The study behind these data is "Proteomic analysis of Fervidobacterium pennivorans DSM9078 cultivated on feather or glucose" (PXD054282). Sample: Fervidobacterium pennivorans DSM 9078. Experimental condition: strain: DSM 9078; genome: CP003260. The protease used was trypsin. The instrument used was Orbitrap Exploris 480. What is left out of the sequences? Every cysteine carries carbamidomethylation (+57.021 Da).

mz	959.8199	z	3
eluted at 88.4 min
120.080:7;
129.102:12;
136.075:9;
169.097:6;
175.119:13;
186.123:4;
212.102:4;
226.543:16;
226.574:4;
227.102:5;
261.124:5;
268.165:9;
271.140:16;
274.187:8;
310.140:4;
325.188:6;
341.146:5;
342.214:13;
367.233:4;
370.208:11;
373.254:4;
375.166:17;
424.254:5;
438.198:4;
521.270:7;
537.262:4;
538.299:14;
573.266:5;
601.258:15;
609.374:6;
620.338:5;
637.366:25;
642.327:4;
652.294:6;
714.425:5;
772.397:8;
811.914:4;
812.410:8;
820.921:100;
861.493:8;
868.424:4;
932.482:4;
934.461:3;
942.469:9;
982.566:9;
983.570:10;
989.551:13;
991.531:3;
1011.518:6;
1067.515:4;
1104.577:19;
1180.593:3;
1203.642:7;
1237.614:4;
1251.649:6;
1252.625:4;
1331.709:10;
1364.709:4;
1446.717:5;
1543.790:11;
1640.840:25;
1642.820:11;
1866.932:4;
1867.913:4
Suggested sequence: VGNVPAVPYNPEPPDGAVDQFNNLVVR [99%]
Mods: none
Chemical formula: C129H197N35O40
Calculated mass: 2876.4457 Da
Explained intensity: 78%
Backbone bonds with an ion: 16 of 26
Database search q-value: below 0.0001
From protein: Fibronectin type-III domain-containing protein (Ferpe_1845, H9UEF3)
Neutral mass: 2876.438 Da
Order not shown by the fragments: V1-N3, P5-A6, P8-N10, P11-E12, P14-D15, G16-A17, N22-L24
What each peak is: 120.080 [immonium F], 129.102 [a2], 136.075 [immonium Y], 169.097 [PA internal], 175.119 [y1], 212.102 [NP internal], 227.102 [PE internal], 261.124 [PY internal], 268.165 [VPA internal], 271.140 [b3], 274.187 [y2], 310.140 [PPD internal], 341.146 [NPE internal], 342.214 [a4], 367.233 [VPAV internal], 370.208 [b4], 373.254 [y3], 375.166 [PYN internal], 438.198 [NPEP internal], 521.270 [b6-NH3], 537.262 [PPDGAV internal], 538.299 [b6], 601.258 [PYNPE internal], 609.374 [a7], 620.338 [b7-NH3], 637.366 [b7], 642.327 [PAVPYN internal], 714.425 [y6], 772.397 [y14²⁺], 811.914 [y15-H2O²⁺], 812.410 [y15-NH3²⁺], 820.921 [y15²⁺], 861.493 [y7], 989.551 [y8], 1011.518 [b10], 1104.577 [y9], 1203.642 [y10], 1237.614 [b12], 1331.709 [y12], 1543.790 [y14], 1640.840 [y15], 1866.932 [y17]